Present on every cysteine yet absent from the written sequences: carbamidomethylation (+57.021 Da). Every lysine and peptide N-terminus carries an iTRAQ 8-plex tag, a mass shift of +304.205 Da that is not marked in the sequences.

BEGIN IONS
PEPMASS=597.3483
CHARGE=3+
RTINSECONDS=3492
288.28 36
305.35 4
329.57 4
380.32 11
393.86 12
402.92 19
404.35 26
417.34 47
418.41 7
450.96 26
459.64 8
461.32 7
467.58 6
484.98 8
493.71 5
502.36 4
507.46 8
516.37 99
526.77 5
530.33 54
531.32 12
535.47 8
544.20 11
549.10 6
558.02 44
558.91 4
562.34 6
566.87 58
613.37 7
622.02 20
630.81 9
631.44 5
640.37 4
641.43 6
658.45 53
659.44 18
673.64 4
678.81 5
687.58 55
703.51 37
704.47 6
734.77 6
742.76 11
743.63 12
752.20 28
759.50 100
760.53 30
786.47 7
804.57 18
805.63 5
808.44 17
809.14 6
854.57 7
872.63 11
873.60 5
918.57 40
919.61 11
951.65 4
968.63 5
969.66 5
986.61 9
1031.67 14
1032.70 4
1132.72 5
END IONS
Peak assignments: 288.28 -> y2; 417.34 -> y3; 530.33 -> y4; 658.45 -> y5; 759.50 -> y6; 380.32 -> y6++; 872.63 -> y7; 986.61 -> y8; 544.20 -> y9++; 404.35 -> b1; 461.32 -> b2; 703.51 -> b4; 804.57 -> b5; 402.92 -> b5++; 918.57 -> b6; 459.64 -> b6++; 1031.67 -> b7; 516.37 -> b7++; 1132.72 -> b8; 566.87 -> b8++; 630.81 -> b9++; 687.58 -> b10++; 752.20 -> b11++; 808.44 -> b12++; 640.37 -> y5-H2O; 641.43 -> y5-NH3; 854.57 -> y7-H2O; 968.63 -> y8-H2O; 484.98 -> y8-H2O++; 786.47 -> b5-H2O; 450.96 -> b6-H2O++; 507.46 -> b7-H2O++; 558.02 -> b8-H2O++; 622.02 -> b9-H2O++; 562.34 -> a3; 418.41 -> y3 iso1; 531.32 -> y4 iso1; 659.44 -> y5 iso1; 704.47 -> b4 iso1; 760.53 -> y6 iso1; 805.63 -> b5 iso1; 873.60 -> y7 iso1; 919.61 -> b6 iso1; 1032.70 -> b7 iso1
Proposed peptide: VGELTNLTQIELR
Confidence: very high, 99%
Also possible: none
Molecular formula: C71[13C]7H136N21[15N]O25 | Theoretical neutral mass: 1789.0252 Da | Error: -1.2 ppm | Share of listed intensity explained: 89% | Bonds covered: 11 of 12 | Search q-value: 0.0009 | From protein: Volume-regulated anion channel subunit LRRC8A (Lrrc8a, Q4V8I7) | Neutral mass: 1789.023 Da | Order taken from the database: E3-L4

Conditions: Sample organism: Rattus rattus. Rat INS-1E insulinoma cells were treated with palmitate or thapsigargin over a time course (0, 4, 16, 24 h) in biological duplicate, each set labelled with iTRAQ 8-plex. The study maps the beta-cell proteome response to lipotoxicity and ER stress. Recorded for this sample: material: INS-1E insulinoma cells; strain: INS-1E. The protease here was trypsin. How were the spectra acquired? On LTQ Orbitrap Velos, using CID. The fragment scans are low resolution (about ±0.5 m/z).